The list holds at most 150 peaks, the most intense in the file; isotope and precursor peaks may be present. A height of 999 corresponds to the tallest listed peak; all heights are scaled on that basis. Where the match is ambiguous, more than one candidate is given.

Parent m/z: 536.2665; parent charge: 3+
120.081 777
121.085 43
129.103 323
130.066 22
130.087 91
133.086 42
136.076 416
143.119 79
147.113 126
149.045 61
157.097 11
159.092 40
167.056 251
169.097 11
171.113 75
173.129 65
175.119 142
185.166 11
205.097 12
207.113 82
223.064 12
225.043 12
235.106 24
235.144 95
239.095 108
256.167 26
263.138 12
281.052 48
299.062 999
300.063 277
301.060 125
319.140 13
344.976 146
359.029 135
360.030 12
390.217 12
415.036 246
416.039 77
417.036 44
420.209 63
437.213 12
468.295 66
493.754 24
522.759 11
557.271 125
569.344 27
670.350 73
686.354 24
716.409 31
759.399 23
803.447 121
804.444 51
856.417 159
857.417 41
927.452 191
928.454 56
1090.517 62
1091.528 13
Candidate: GGFGVVYAGELHDGTK
Match confidence: confident, 99%
Mods: none; Molecular formula: C72H107N19O23; Theoretical neutral mass: 1605.7787 Da; Precursor error: -0.7 ppm; Matched intensity: 42%; Bond coverage: 8 of 15; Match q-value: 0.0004; Measured neutral mass: 1605.778 Da
Fragment assignments: 147.11 y1, 420.21 y4, 557.27 y5, 670.35 y6, 856.42 y8, 927.45 y9, 1090.52 y10, 319.14 b4, 129.10 y1-H2O, 130.09 y1-NH3, 256.17 internal GVV, 437.21 internal GELH, 120.08 F immonium, 136.08 Y immonium, 121.09 F immonium+i, 857.42 y8+i, 928.45 y9+i, 1091.53 y10+i
Likely also present: VAVSFTPPVR, charge 2, m/z 536.81; its peaks: 171.11 b2, 175.12 y1, 468.30 y4, 569.34 y5, 716.41 y6, 803.45 y7

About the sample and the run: Species of origin: Arabidopsis thaliana. The study sought candidate interactors of post-Golgi Rab GTPases in Arabidopsis roots. GFP-tagged RAB-A5c, RAB-A2a and RAB-G3f were pulled down with anti-GFP beads from crosslinked microsomes, with untagged wild-type Col-0 plants as control, about three replicates per line. Interactor lists were ranked by comparing the proteomes. Conditions of this sample: strain: Col-0; material: roots; treatment: naphthyl acetic acid; dose: 5 µM; time: 3 days after treatment (17 days growth); medium: 0.3x Murashige and Skoog, 1% sucrose, liquid; extract: anti-GFP co-immunoprecipitation of crosslinked microsomes. The digest was prepared with trypsin. The peptides were measured on Q Exactive.